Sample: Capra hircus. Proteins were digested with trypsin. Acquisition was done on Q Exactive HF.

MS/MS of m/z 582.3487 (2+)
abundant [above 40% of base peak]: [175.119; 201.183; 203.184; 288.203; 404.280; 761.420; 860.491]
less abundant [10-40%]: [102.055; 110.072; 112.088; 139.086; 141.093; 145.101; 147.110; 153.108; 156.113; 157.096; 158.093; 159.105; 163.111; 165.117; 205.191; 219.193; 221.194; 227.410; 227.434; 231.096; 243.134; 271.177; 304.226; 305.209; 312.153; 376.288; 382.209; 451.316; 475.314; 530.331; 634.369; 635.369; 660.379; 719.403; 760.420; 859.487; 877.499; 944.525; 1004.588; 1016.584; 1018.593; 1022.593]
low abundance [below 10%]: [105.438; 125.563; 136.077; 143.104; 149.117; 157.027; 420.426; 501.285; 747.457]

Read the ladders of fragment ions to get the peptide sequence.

The precursor at m/z 582.3487 with charge 2+ has a neutral mass of 1162.683 Da.

Reading from the C-terminal end, the y series starts at water plus a proton (19.018):
y1 175.119: +156.101 = R
y2 288.203: +113.084 = L/I
y4 530.331: +242.128 = a gap that could be E + L/I
y6 760.420: +230.089 = a gap that could be E + T, or M + V
Gap between the last y ion and the whole peptide (MH+): 403.27 = V with the terminal +304.21

b ladder, starting at 1.007 for a proton, read from the N-terminus:
b1 404.280: +403.273 = V with the terminal +304.21
b3 634.369: +230.089 = a gap that could be E + T, or M + V
b4 747.457: +113.088 = L/I
From the last b ion up to MH+ less water: 398.22 = an unresolved gap

Joining the ladders at b 747.457 and y 288.203: 129.04 = E

That gives (itraq8)-V<gap 230.089>LELR; these steps do not settle the rest. Mass does not tell L from I, so L stands for either.

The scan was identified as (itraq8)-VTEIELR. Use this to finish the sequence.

Gap 230.089 -> TE (230.090)
The peptide's calculated mass is 1162.686 Da.

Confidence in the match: 0.90
Fragment matches:
imm. E: 102.06
imm. R-NH3: 112.09
y1-NH3: 158.09
y1: 175.12
y2-NH3: 271.18
y2: 288.20
a1: 376.29
b1: 404.28
y4: 530.33
b3: 634.37
b4: 747.46
y6: 760.42